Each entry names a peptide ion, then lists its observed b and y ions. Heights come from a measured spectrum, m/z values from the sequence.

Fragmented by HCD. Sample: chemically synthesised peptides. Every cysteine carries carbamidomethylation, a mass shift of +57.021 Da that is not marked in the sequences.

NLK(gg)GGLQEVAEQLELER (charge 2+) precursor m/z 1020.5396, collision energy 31
[175.119 18] <y1>
[228.134 9] <b2>
[304.162 11] <y2>
[417.246 18] <y3>
[470.272 100] <b3>
[527.294 11] <b4>
[546.288 20] <y4>
[584.315 6] <b5>
[659.372 17] <y5>
[672.344 1] <y11 2+>
[697.399 12] <b6>
[787.431 23] <y6>
[825.458 7] <b7>
[906.976 45] <y15 2+>
[916.473 26] <y7>
[954.500 8] <b8>
[963.518 20] <y16 2+>
[987.511 66] <y8>
[1053.569 7] <b9>
[1086.579 32] <y9>
[1124.606 4] <b10>
[1215.622 34] <y10>
[1253.648 2] <b11>
[1343.680 34] <y11>
[1456.764 10] <y12>
[1494.791 1] <b13>
[1513.786 20] <y13>
[1570.807 77] <y14>
[1623.834 1] <b14>
[1812.945 5] <y15>

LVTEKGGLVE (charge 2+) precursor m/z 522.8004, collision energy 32
[148.060 38] <y1>
[213.160 33] <b2>
[247.129 14] <y2>
[314.207 4] <b3>
[443.250 2] <b4>
[571.345 2] <b5>
[602.351 17] <y6>
[685.388 44] <b7>
[731.393 7] <y7>
[798.472 23] <b8>
[832.441 100] <y8>
[897.540 5] <b9>
[931.509 11] <y9>

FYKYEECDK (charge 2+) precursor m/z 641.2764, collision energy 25
[147.113 9] <y1>
[262.140 5] <y2>
[311.139 22] <b2>
[422.170 11] <y3>
[439.234 8] <b3>
[486.211 100] <y7 2+>
[551.213 13] <y4>
[567.742 42] <y8 2+>
[602.297 13] <b4>
[680.256 26] <y5>
[731.340 7] <b5>
[843.319 85] <y6>
[860.383 5] <b6>
[971.414 59] <y7>
[1020.413 2] <b7>
[1134.477 5] <y8>
[1135.440 9] <b8>

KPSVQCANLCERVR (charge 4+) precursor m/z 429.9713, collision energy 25
[157.097 2] <b3 2+>
[175.119 6] <y1>
[215.648 1] <y3 2+>
[226.155 13] <b2>
[270.661 9] <b5 2+>
[313.187 4] <b3>
[316.168 1] <y7 3+>
[350.676 6] <b6 2+>
[360.185 7] <y5 2+>
[393.190 4] <y9 3+>
[412.255 28] <b4>
[416.727 25] <y6 2+>
[430.288 2] <y3>
[473.748 100] <y7 2+>
[509.267 84] <y8 2+>
[530.261 3] <y13 3+>
[540.314 22] <b5>
[589.282 86] <y9 2+>
[653.311 4] <y10 2+>
[700.345 9] <b6>
[771.382 2] <b7>

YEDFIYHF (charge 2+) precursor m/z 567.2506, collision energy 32
[166.086 12] <y1>
[293.113 34] <b2>
[303.145 100] <y2>
[408.140 23] <b3>
[466.208 42] <y3>
[579.293 17] <y4>
[726.361 17] <y5>
[841.388 43] <y6>
[970.430 25] <y7>

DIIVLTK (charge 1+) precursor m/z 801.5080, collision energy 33
[147.113 9] <y1>
[229.118 40] <b2>
[248.160 20] <y2>
[342.202 100] <b3>
[361.245 30] <y3>
[441.271 56] <b4>
[460.313 21] <y4>
[554.355 7] <b5>
[573.397 7] <y5>
[655.403 3] <b6>
[686.481 2] <y6>

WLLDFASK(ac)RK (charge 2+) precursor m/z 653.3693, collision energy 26
[147.113 4] <y1>
[300.171 67] <b2>
[303.214 2] <y2>
[389.732 7] <y6 2+>
[413.255 11] <b3>
[447.246 7] <y7 2+>
[473.319 2] <y3>
[503.788 85] <y8 2+>
[528.282 20] <b4>
[560.330 52] <y9 2+>
[580.317 4] <b9 2+>
[631.389 28] <y5>
[675.350 6] <b5>
[778.457 45] <y6>
[893.484 63] <y7>
[1006.568 100] <y8>
[1119.652 20] <y9>
[1159.626 4] <b9>

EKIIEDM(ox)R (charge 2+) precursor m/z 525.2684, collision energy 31
[175.119 4] <y1>
[258.145 20] <b2>
[322.154 34] <y2>
[371.229 49] <b3>
[437.181 17] <y3>
[460.747 18] <y7 2+>
[566.224 57] <y4>
[613.356 2] <b5>
[679.308 100] <y5>
[728.383 55] <b6>
[792.392 82] <y6>

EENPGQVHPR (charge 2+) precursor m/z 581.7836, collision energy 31
[175.119 9] <y1>
[259.092 24] <b2>
[272.172 63] <y2>
[347.193 3] <y6 2+>
[373.135 8] <b3>
[395.720 79] <y7 2+>
[409.231 36] <y3>
[452.741 26] <y8 2+>
[508.299 19] <y4>
[517.262 2] <y9 2+>
[636.358 12] <y5>
[693.379 21] <y6>
[754.337 3] <b7>
[790.432 100] <y7>
[891.396 13] <b8>
[904.475 17] <y8>

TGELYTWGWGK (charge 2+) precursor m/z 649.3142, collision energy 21
[147.113 10] <y1>
[159.076 19] <b2>
[204.134 28] <y2>
[288.119 77] <b3>
[390.214 10] <y3>
[401.203 41] <b4>
[447.235 29] <y4>
[449.216 3] <y7 2+>
[505.758 4] <y8 2+>
[564.266 23] <b5>
[570.280 9] <y9 2+>
[598.790 5] <y10 2+>
[633.314 28] <y5>
[665.314 7] <b6>
[734.362 70] <y6>
[851.393 3] <b7>
[897.425 100] <y7>
[908.415 4] <b8>
[1010.509 53] <y8>
[1094.494 9] <b9>
[1139.552 11] <y9>
[1151.516 3] <b10>
[1196.573 6] <y10>

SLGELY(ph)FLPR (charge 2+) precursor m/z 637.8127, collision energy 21
[175.119 5] <y1>
[201.123 45] <b2>
[258.145 13] <b3>
[272.172 70] <y2>
[385.256 13] <y3>
[387.187 26] <b4>
[444.723 13] <y6 2+>
[500.271 17] <b5>
[509.244 12] <y7 2+>
[532.324 23] <y4>
[537.755 88] <y8 2+>
[594.297 13] <y9 2+>
[743.301 10] <b6>
[775.354 61] <y5>
[888.438 61] <y6>
[890.370 9] <b7>
[1003.454 30] <b8>
[1017.481 8] <y7>
[1074.502 100] <y8>
[1100.506 1] <b9>

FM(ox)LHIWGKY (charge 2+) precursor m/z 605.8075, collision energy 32
[182.081 59] <y1>
[273.131 3] <b4 2+>
[295.111 86] <b2>
[310.176 49] <y2>
[367.198 56] <y3>
[402.214 12] <y6 2+>
[408.195 23] <b3>
[422.712 1] <b6 2+>
[451.223 3] <b7 2+>
[458.756 15] <y7 2+>
[515.271 16] <b8 2+>
[532.273 19] <y8 2+>
[545.254 100] <b4>
[553.277 83] <y4>
[658.338 75] <b5>
[666.361 34] <y5>
[803.420 49] <y6>
[844.417 36] <b6>
[901.439 59] <b7>
[916.504 48] <y7>
[1029.534 8] <b8>
[1063.539 6] <y8>

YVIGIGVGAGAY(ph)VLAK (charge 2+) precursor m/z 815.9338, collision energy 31
[147.113 12] <y1>
[218.150 6] <y2>
[263.139 52] <b2>
[376.223 5] <b3>
[433.245 40] <b4>
[603.350 5] <b6>
[673.332 5] <y5>
[744.369 4] <y6>
[801.391 34] <y7>
[872.428 22] <y8>
[929.449 100] <y9>
[1028.518 22] <y10>
[1085.539 99] <y11>
[1198.623 12] <y12>
[1255.645 37] <y13>
[1368.729 6] <y14>